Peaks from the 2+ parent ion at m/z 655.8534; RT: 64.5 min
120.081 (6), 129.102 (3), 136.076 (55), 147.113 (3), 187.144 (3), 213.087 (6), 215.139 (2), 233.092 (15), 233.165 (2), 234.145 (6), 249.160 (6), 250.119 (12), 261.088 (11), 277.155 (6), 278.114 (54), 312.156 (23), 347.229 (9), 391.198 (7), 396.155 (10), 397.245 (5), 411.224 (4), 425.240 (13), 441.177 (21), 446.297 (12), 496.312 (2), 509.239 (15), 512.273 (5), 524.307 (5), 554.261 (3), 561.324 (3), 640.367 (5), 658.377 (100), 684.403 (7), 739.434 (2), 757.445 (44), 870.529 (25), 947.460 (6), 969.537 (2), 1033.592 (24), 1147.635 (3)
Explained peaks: 147.113 is y1; 234.145 is y2; 347.229 is y3; 446.297 is y4; 561.324 is y5; 658.377 is y6; 757.445 is y7; 870.529 is y8; 1033.592 is y9; 1147.635 is y10; 278.114 is b2; 441.177 is b3; 554.261 is b4; 129.102 is y1-H2O; 640.367 is y6-H2O; 739.434 is y7-H2O; 261.088 is b2-NH3; 250.119 is a2; 213.087 is internal PD; 249.160 is internal YL-CO; 277.155 is internal YL; 312.156 is internal VPD; 391.198 is internal NYL; 411.224 is internal VPDV; 425.240 is internal LVPD; 512.273 is internal PDVLS; 136.076 is imm. Y
Rank 1: YNYLVPDVLSK (99%)
PTMs: none
Precursor mass error: +0.3 ppm
Bond coverage: 10 of 10
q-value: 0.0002
Precursor neutral mass: 1309.692 Da
Specificity: one end was not made by the enzyme
Residues the ladder does not order: none

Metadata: Peptides were produced with trypsin as the protease. Acquired on Orbitrap Exploris 480.